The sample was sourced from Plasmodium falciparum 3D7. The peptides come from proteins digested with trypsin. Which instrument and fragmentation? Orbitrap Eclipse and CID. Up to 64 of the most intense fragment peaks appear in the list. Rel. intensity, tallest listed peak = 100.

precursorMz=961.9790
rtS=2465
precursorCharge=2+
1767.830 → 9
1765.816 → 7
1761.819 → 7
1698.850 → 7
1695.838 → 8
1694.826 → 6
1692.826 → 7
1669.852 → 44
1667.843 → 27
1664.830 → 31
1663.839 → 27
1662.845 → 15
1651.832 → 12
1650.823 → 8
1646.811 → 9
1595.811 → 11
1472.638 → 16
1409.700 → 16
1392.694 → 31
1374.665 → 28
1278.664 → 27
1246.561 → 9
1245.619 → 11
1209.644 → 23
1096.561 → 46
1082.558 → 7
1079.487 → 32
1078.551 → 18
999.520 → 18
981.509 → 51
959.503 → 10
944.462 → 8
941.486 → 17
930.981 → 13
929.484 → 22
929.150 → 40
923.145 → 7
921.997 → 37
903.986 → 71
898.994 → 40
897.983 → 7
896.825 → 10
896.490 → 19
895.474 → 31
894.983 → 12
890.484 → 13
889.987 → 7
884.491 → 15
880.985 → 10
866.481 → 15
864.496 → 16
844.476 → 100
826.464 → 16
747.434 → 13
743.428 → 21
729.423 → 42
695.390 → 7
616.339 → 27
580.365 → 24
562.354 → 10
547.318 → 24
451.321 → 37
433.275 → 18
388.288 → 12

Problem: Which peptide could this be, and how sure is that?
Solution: (tmtpro)-QNS(ph)IHDTYEK(tmtpro)
Match probability: 99%

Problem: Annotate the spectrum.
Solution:
ion	m/z
b1	433.275
y1	451.321
b2	547.318
y2-H2O	562.354
y2	580.365
b3-H3PO4	616.339
b4-H3PO4	729.423
y3	743.428
y4-H2O	826.464
y4	844.476
b5-H3PO4	866.481
y5-H2O	941.486
y5	959.503
b6-H3PO4	981.509
y6-H2O	1078.551
b6	1079.487
b7-H3PO4	1082.558
y6	1096.561
y7	1209.644
b8-H3PO4	1245.619
y8-H3PO4	1278.664
b9-H3PO4	1374.665
b9	1472.638

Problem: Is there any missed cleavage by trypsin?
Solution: Zero missed sites.

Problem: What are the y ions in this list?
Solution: y1, y2, y3, y4, y5, y6 and y7.